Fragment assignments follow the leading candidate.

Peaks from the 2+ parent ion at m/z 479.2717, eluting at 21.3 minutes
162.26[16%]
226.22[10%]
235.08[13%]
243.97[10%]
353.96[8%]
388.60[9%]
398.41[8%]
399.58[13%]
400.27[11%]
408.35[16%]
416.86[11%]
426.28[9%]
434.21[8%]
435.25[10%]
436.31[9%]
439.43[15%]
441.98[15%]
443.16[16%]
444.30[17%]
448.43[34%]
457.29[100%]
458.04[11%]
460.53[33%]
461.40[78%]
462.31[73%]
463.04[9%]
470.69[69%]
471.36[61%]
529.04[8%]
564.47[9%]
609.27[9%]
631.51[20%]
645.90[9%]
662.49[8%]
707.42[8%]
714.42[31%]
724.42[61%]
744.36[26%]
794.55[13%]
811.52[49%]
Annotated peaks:
- y4, 461.40
- y6 +IG, 631.51
- y7 +I, 744.36
- b8, 811.52
- y4-NH3, 444.30
- b8-NH3, 794.55
- prec-H2O(2+), 470.69
Call: NVIIGADQK [fairly high]
PTMs: none; Molecular formula: C41H72N12O14; Error: -0.3 ppm; Bond coverage: 4 of 8; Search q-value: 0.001; Stretches of unproven order: N1-V2, I4-G5, A6-Q8

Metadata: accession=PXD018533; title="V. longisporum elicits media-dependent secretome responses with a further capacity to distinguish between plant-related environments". In terms of species, the sample is from Verticillium longisporum. Supernatant proteins precipitated with TCA/acetone, separated by 12% SDS-PAGE, lanes cut into ten slices, in-gel trypsin digestion; C18 PepMap nano-LC with LTQ Velos Pro MS/MS; Proteome Discoverer Sequest/Mascot search, spectral counting. Sample conditions: strain: Vl43; material: culture supernatant (exoproteome); medium: simulated xylem medium; time: 4 days in test medium after 4 days pre-culture. Proteins were subjected to digestion with trypsin. Fragmentation: CID; instrument: LTQ Orbitrap Velos. Expect fragment mass errors of up to 0.5 m/z.